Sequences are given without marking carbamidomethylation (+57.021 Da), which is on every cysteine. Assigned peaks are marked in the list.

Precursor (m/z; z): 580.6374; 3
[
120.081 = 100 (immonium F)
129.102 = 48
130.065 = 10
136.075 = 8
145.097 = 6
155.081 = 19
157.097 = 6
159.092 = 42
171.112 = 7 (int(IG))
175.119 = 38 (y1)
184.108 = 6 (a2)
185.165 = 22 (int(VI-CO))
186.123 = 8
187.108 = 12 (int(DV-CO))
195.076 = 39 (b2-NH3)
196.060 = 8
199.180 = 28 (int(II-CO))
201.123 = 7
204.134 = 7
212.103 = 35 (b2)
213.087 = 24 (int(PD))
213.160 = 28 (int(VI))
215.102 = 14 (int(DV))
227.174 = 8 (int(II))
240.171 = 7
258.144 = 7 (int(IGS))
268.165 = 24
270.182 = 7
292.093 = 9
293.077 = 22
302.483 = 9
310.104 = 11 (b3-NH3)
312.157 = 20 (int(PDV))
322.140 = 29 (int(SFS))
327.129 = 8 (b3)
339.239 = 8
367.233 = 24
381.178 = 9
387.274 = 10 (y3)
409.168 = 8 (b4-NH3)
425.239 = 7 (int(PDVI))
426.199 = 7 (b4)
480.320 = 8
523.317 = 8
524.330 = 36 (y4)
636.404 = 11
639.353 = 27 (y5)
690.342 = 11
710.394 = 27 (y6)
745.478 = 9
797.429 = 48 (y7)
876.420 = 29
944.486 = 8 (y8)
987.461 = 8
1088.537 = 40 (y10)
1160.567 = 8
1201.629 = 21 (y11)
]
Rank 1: NPDVIIGSFSADHVIR (90%)
Monoisotopic mass: 1738.9002 Da; Share of listed intensity explained: 64%; Bonds covered: 12 of 15; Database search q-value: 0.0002; Protein match: Sugar phosphate nucleotidyltransferase (NMQ05_06225, A0ACD4B9V6)

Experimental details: Source organism: Microbacterium sp. Sample conditions: strain: HG3. Proteins were proteolysed with trypsin. The measurements were made on Q Exactive HF.